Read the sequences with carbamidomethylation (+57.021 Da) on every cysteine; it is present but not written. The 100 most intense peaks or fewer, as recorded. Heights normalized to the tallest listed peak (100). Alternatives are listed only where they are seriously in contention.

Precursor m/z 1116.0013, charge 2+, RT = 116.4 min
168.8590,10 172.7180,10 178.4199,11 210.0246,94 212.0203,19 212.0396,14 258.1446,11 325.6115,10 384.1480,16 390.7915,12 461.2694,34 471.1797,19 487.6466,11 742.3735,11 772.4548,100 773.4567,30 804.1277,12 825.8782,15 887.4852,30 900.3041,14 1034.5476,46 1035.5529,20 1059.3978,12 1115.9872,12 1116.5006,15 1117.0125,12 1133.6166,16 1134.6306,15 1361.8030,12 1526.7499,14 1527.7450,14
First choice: EGTNSSEDDYVFDPTLSVQK - strong
Modified residues: none | Elemental formula: C95H143N23O39 | Calculated mass: 2229.9914 Da | Residues the ladder does not order: E1-E7, D8-Y10, P14-L16, S17-K20
Annotation:
ion	m/z
y4	461.27
y7	772.45
y8	887.49
y9	1034.55
y10	1133.62
y13	1526.75
y2-NH3	258.14
b4-H2O	384.15
b5-H2O	471.18
y7 13C	773.46
y9 13C	1035.55
y13 13C	1527.75

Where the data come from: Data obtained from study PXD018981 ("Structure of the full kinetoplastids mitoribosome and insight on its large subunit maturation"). The study covers Leishmania tarentolae and Trypanosoma cruzi cruzi. Enzymatic digestion was performed using trypsin. Acquisition instrument: Q Exactive.